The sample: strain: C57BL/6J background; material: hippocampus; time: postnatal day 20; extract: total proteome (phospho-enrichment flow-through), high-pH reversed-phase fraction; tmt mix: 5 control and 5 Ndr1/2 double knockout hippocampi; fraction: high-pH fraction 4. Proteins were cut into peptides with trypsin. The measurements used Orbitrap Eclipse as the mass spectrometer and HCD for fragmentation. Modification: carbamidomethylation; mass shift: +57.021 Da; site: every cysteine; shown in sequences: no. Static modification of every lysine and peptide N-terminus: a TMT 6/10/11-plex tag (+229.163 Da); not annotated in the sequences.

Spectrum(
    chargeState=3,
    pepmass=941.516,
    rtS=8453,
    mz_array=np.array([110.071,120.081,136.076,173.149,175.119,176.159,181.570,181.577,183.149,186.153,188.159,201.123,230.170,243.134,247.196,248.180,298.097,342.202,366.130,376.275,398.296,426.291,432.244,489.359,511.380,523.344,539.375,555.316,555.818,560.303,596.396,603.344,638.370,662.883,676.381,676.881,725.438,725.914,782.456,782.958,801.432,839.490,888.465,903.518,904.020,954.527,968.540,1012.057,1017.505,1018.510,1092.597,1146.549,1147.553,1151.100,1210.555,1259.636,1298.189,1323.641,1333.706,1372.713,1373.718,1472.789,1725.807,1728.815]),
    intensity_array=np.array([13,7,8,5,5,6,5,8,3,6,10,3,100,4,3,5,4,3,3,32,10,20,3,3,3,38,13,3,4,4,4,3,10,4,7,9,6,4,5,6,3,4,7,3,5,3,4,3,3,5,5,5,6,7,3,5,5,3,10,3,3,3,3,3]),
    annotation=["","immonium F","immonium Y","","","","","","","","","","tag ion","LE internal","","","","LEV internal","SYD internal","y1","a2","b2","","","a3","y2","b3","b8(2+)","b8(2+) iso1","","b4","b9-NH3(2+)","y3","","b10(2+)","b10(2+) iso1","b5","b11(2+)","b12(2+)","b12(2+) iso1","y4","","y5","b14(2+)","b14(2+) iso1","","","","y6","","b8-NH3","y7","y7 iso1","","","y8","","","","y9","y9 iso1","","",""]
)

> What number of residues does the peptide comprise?
Residue count: 20.

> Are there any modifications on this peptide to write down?
No, there is none to report.

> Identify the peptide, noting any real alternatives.
PVLGENNRLEVIIEESYDFK (confident)

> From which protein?
Sodium/calcium exchanger 2 (Slc8a2, Q8K596), residues 651 to 670 (other genes whose proteins hold it: 1).

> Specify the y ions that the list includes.
y1, y2, y3, y4, y5, y6, y7, y8 and y9.

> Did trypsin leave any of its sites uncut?
1 missed, following R8.